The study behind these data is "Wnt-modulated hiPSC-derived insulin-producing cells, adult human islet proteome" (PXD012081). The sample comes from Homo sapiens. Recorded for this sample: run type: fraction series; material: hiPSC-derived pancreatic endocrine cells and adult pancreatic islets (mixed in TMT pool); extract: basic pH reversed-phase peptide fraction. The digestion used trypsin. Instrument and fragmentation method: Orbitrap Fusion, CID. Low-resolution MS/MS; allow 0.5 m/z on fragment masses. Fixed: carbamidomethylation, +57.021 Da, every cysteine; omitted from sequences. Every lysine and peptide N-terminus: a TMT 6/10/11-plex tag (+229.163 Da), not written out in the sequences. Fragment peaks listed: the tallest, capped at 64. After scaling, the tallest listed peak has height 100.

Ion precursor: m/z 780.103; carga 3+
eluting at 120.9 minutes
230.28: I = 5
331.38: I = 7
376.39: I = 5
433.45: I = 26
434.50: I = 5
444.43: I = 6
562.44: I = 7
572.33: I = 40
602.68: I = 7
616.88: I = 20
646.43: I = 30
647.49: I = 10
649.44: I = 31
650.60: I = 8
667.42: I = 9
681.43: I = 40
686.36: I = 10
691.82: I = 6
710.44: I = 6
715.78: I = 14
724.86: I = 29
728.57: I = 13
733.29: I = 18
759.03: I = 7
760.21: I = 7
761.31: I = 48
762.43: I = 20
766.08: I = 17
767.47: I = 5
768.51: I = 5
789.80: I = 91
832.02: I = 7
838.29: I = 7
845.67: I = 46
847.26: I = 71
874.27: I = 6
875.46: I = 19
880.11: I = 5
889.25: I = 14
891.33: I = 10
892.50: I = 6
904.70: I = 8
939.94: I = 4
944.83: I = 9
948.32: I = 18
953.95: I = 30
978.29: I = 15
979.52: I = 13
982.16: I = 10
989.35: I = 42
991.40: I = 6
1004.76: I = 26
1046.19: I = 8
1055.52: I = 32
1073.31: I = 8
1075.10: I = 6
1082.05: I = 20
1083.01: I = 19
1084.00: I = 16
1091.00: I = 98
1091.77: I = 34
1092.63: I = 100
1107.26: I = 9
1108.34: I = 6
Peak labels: 376.39 [y1 +K] | 433.45 [y2 +G] | 562.44 [y3 +E] | 649.44 [y4 +S] | 891.33 [y6 +LE] | 733.29 [y9^2+ +KES] | 789.80 [y10^2+ +I] | 847.26 [y11^2+ +D] | 904.70 [y12^2+ +D] | 948.32 [y13^2+ +S] | 1004.76 [y14^2+ +L] | 331.38 [b1 +T] | 444.43 [b2 +L] | 646.43 [b4 +SD] | 761.31 [b5 +D] | 845.67 [b11^2+] | 889.25 [b12^2+ +S] | 953.95 [b13^2+ +E] | 982.16 [b14^2+ +G] | 880.11 [b12-H2O^2+] | 944.83 [b13-H2O^2+] | 434.50 [y2 iso1] | 647.49 [b4 iso1] | 650.60 [y4 iso1] | 762.43 [b5 iso1] | 892.50 [y6 iso1]
Best match: TLSDDIKESLESEGK
Match probability: 0.99
Runners-up: n/a
Modified residues: only the fixed ones
Theoretical neutral mass: 2337.2884 Da
Matched intensity: 44%
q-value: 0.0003
Species: Homo sapiens
Neutral mass: 2337.287 Da
Residues whose order the peaks leave open: K7-S9, L10-E11